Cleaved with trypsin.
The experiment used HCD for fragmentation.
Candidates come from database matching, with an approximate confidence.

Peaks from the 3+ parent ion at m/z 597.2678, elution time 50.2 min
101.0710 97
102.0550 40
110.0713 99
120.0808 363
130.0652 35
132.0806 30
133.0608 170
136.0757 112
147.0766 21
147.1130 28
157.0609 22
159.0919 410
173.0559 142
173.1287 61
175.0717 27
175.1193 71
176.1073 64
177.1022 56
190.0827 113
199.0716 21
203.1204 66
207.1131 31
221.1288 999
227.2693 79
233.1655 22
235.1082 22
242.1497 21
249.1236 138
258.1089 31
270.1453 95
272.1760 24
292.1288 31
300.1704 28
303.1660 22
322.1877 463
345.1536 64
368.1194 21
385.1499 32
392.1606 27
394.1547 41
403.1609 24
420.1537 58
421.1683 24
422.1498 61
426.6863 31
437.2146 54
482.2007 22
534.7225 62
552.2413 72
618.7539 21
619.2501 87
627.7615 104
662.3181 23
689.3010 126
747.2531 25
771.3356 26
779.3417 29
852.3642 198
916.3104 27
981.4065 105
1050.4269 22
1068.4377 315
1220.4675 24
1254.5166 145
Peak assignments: 102.0550: E immonium, 110.0713: H immonium, 120.0808: F immonium, 136.0757: Y immonium, 147.0766: SS-CO internal, 157.0609: SS-H2O internal, 159.0919: W immonium, 175.0717: SS internal, 175.1193: y1, 207.1131: FS-CO internal, 221.1288: a2, 235.1082: FS internal, 249.1236: b2, 272.1760: LW-CO internal, 300.1704: LW internal, 322.1877: y2, 345.1536: y5^2+, 368.1194: HDD internal, 385.1499: WSE-H2O internal, 403.1609: WSE internal, 426.6863: y6^2+, 437.2146: y3, 482.2007: y7-H2O^2+, 534.7225: y8^2+, 552.2413: y4, 618.7539: y9-H2O^2+, 619.2501: y9-NH3^2+, 627.7615: y9^2+, 689.3010: y5, 771.3356: y12^2+, 852.3642: y6, 981.4065: y7, 1050.4269: y8-H2O, 1068.4377: y8, 1254.5166: y9
Best hit: TFSSLWSEYHDDFR (confidence 99%)
Modifications: none | Calculated monoisotopic mass: 1788.7744 Da | Precursor error: +4.0 ppm | Explained intensity: 74% | Backbone bonds with an ion: 10 of 13 | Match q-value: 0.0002 | Measured neutral mass: 1788.782 Da | Specificity: one end was not made by the enzyme | Order taken from the database: T1-F2, S3-L5